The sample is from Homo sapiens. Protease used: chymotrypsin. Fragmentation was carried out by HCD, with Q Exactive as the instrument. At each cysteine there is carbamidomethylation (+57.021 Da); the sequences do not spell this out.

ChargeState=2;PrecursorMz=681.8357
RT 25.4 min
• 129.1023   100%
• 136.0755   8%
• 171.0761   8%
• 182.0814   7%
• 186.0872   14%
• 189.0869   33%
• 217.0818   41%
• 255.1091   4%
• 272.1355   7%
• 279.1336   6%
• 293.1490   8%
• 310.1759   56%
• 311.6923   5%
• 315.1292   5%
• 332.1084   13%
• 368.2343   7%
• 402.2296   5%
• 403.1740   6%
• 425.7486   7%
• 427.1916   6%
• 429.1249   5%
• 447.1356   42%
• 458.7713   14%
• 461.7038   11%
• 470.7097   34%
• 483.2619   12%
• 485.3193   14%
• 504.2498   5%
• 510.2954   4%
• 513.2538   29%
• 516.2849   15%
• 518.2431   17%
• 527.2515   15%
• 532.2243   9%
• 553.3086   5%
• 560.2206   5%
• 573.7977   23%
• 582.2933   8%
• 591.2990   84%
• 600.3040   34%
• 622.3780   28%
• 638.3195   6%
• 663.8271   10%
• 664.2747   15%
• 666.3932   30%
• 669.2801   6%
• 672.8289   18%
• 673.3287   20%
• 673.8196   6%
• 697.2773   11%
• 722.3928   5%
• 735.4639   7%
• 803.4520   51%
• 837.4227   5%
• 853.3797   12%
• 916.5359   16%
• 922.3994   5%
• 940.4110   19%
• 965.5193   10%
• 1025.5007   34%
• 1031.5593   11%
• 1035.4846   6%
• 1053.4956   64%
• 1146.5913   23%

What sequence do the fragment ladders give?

In neutral form, the 2+ precursor at m/z 681.8357 has a mass of 1361.657 Da.

y series, C-terminal end first, starting from the mass of water plus a proton (19.018):
y1 182.0814: +163.0636 = Y
y2 310.1759: +128.0945 = K
y4 510.2954: +200.1195 = perhaps L/I + S, or T + V (order unknown)
y5 666.3932: +156.0978 = R
y6 803.4520: +137.0588 = H
y7 916.5359: +113.0839 = L/I
y8 1031.5593: +115.0234 = D
y9 1146.5913: +115.0320 = D
Step from the last y ion to MH+: 216.07 = perhaps D + T, or E + S (order unknown)

From a start of one proton (1.007), the b ions read from the N-terminal end:
b2 217.0818: +216.0745 = perhaps D + T, or E + S (order unknown)
b3 332.1084: +115.0266 = D
b4 447.1356: +115.0272 = D
b5 560.2206: +113.0850 = L/I
b6 697.2773: +137.0567 = H
b7 853.3797: +156.1024 = R
b8 940.4110: +87.0313 = S
b9 1053.4956: +113.0846 = L/I
Step from the last b ion to MH+ less water: 291.16 = perhaps K + Y (order unknown)

These singly charged ions give only part of the sequence: <216.0745>DDLHRSLKY. L is written for L/I.

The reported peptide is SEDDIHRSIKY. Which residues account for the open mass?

SE weighs 216.075, for the gap of 216.0745.
Whole peptide: calculated 1361.658 Da, measured 1361.657.

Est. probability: 0.99
Fragment matches:
- 136.0755: Imm-Y
- 182.0814: y1
- 189.0869: a2
- 217.0818: b2
- 293.1490: y2-NH3
- 310.1759: y2
- 332.1084: b3
- 402.2296: y6++
- 427.1916: b7++
- 429.1249: b4-H2O
- 447.1356: b4
- 458.7713: y7++
- 461.7038: b8-H2O++
- 470.7097: b8++
- 485.3193: internal RSIK
- 510.2954: y4
- 516.2849: y8++
- 518.2431: b9-H2O++
- 527.2515: b9++
- 532.2243: a5
- 560.2206: b5
- 573.7977: y9++
- 582.2933: b10-H2O++
- 591.2990: b10++
- 638.3195: y10++
- 666.3932: y5
- 669.2801: a6
- 672.8289: precursor-H2O++
- 673.3287: precursor-NH3++
- 697.2773: b6
- 803.4520: y6
- 853.3797: b7
- 916.5359: y7
- 922.3994: b8-H2O
- 940.4110: b8
- 1025.5007: a9
- 1031.5593: y8
- 1035.4846: b9-H2O
- 1053.4956: b9
- 1146.5913: y9